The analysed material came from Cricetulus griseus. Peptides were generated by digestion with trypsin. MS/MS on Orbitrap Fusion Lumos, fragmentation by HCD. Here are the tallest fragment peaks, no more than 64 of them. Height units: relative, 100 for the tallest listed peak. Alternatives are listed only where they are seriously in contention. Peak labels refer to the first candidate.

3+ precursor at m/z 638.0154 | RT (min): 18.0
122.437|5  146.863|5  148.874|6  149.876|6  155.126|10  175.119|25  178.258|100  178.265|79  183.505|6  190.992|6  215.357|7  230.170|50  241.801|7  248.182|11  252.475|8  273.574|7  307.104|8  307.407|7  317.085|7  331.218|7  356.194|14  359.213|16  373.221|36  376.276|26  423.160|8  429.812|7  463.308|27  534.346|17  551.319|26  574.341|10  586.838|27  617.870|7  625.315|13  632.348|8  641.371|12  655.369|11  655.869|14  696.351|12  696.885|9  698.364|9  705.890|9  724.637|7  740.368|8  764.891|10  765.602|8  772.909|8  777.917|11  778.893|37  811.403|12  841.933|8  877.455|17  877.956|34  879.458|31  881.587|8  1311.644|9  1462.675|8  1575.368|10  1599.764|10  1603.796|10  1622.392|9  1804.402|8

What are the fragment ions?
175.119 = y1, 373.221 = y3, 740.368 = y6, 811.403 = y7, 359.213 = b1, 551.319 = b6++, 586.838 = b7++, 655.369 = b8++, 705.890 = b9++, 356.194 = y3-NH3, 696.885 = b9-H2O++, 331.218 = a1, 230.170 = whole tag, 655.869 = b8++ isotope

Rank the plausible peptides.
(+229.16)-EAGK(+229.16)QEAHTEPTR
Match confidence: secure
Other candidates: n/a

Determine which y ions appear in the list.
y1, y3, y6 and y7.

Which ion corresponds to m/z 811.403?
That peak, m/z 811.403, is y7: the last 7 residues (AHTEPTR), charge 1+.

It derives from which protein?
Origin recognition complex subunit 1 (ORC1, Q9JI69), residues 356 to 368 (not unique: other genes encoding it, 2).

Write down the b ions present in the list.
b1, b6, b7, b8 and b9.